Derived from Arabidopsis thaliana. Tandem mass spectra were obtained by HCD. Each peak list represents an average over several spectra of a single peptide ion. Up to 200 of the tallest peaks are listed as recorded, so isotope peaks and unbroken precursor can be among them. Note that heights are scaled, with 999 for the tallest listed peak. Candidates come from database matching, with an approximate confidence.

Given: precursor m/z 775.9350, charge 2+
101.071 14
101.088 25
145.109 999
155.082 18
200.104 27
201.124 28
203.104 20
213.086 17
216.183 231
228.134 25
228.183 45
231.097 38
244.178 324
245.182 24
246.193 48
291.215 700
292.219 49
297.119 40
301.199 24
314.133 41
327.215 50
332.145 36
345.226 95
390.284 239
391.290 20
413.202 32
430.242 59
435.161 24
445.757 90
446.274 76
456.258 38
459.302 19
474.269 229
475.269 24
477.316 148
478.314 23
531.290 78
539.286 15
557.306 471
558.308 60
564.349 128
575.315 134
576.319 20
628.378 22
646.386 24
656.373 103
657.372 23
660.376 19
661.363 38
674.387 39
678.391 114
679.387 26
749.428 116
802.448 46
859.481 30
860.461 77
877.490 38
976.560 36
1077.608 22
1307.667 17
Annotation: [(101.071, "imm. Q"), (145.109, "intact tag"), (200.104, "int. QA"), (201.124, "int. TV"), (203.104, "int. TE-CO"), (213.086, "int. TE-H2O"), (216.183, "a(1)"), (228.134, "int. VQ"), (231.097, "int. TE"), (244.178, "b(1)"), (245.182, "b(1) M+1"), (291.215, "y(1)"), (292.219, "y(1) M+1"), (314.133, "int. TET-H2O"), (327.215, "b(2)-H2O"), (332.145, "int. TET"), (345.226, "b(2)"), (390.284, "y(2)"), (391.290, "y(2) M+1"), (430.242, "y(7)-H2O 2+"), (446.274, "a(3)"), (456.258, "b(3)-H2O"), (459.302, "y(3)-H2O"), (474.269, "b(3)"), (475.269, "b(3) M+1"), (477.316, "y(3)"), (478.314, "y(3) M+1"), (557.306, "b(4)-H2O"), (558.308, "b(4)-H2O M+1"), (564.349, "y(4)"), (575.315, "b(4)"), (576.319, "b(4) M+1"), (646.386, "a(5)"), (656.373, "b(5)-H2O"), (657.372, "b(5)-H2O M+1"), (660.376, "y(5)-H2O"), (661.363, "y(5)-NH3"), (674.387, "b(5)"), (678.391, "y(5)"), (679.387, "y(5) M+1"), (749.428, "y(6)"), (802.448, "b(6)"), (859.481, "y(7)-H2O"), (860.461, "y(7)-NH3"), (877.490, "y(7)"), (976.560, "y(8)"), (1077.608, "y(9)")]
Leading candidate: (itraq4)-VTETVQANSSVK(itraq4) (99%)
Modified residues: an iTRAQ 4-plex tag on the N-terminus and an iTRAQ 4-plex tag on K12 | Theoretical neutral mass: 1549.8555 Da | Share of listed intensity explained: 92% | Backbone bonds with an ion: 11 of 11 | From protein: Trigger factor-like protein TIG, Chloroplastic (TIG, Q8S9L5) | Order not fixed by the main ion series: none